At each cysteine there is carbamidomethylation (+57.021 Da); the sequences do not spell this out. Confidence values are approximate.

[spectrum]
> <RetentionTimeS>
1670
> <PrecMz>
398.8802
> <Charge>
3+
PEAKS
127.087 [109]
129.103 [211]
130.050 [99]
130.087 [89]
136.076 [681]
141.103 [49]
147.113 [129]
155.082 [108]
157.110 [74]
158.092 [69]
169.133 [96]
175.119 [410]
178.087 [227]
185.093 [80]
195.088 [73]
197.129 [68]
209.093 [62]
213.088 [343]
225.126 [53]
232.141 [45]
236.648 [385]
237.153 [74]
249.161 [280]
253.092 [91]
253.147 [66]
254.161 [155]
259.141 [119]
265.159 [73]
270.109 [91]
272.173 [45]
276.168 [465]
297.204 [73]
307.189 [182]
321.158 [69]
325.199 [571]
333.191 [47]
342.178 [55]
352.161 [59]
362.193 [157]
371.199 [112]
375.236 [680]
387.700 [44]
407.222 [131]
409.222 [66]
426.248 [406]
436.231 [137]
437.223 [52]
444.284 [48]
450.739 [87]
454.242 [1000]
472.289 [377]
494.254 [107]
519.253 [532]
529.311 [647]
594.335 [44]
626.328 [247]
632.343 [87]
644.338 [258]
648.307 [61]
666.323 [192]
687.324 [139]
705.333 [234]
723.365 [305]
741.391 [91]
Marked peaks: 175.119 is y1, 276.168 is y2, 375.236 is y3, 472.289 is y4, 236.648 is y4++, 529.311 is y5, 265.159 is y5++, 644.338 is y6, 741.391 is y7, 371.199 is y7++, 254.161 is b2, 325.199 is b3, 454.242 is b4, 666.323 is b6, 157.110 is y1-H2O, 158.092 is y1-NH3, 259.141 is y2-NH3, 626.328 is y6-H2O, 362.193 is y7-H2O++, 307.189 is b3-H2O, 436.231 is b4-H2O, 648.307 is b6-H2O, 705.333 is b7-H2O, 297.204 is a3, 426.248 is a4, 127.087 is GP-CO internal, 155.082 is GP internal, 169.133 is PV-CO internal, 185.093 is PD-CO internal, 197.129 is PV internal, 213.088 is PD internal, 270.109 is PDG internal
Matches: {"RPAEPDGPVTR": "99%"}
Mods: none
Molecular formula: C50H83N17O17
Bonds covered: 9 of 10
Source protein: Carboxylic ester hydrolase (100141431, B0FGV8)
Protein positions: 28-38
Precursor neutral mass: 1193.619 Da
Order not fixed by the main ion series: R1-P2

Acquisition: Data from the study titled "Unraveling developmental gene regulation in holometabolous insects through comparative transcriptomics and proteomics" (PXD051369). Taxon: Bombyx mori. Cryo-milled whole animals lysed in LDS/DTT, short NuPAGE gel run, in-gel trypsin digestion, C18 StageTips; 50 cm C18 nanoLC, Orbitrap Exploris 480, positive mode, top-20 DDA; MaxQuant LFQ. Recorded for this sample: material: whole animal; time: pupa, day 3 post-pupation; stage: pupa. For digestion, trypsin was used. Acquisition details: instrument Orbitrap Exploris 480, fragmentation HCD.